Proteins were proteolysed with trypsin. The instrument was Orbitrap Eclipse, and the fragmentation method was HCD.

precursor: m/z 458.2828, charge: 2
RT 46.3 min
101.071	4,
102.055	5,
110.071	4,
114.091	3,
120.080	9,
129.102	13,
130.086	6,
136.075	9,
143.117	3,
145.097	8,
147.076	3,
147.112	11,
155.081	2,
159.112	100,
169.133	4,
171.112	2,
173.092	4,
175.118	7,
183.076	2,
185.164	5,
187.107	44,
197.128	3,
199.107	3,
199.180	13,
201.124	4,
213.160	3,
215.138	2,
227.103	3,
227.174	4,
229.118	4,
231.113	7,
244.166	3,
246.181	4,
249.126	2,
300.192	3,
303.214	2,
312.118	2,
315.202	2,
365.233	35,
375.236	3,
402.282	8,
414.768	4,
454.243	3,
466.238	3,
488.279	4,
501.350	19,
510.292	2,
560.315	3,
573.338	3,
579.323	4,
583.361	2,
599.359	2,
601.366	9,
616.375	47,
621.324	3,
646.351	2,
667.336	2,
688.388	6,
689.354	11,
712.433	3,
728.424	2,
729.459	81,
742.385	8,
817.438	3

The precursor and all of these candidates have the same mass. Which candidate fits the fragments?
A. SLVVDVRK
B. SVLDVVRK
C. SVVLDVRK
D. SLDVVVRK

Candidate B. Looking at matched b and y ions, we get 7 for A, 10 for B, 7 for C and 6 for D.

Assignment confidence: 0.99
Fragment matches:
129.102 → y1-H2O
130.086 → y1-NH3
147.112 → y1
159.112 → a2
185.164 → internal VL-CO
187.107 → b2
201.124 → internal LD-CO
213.160 → internal VL
229.118 → internal LD
300.192 → b3
303.214 → y2
365.233 → y6²⁺
402.282 → y3
414.768 → y7²⁺
501.350 → y4
616.375 → y5
712.433 → y6-NH3
729.459 → y6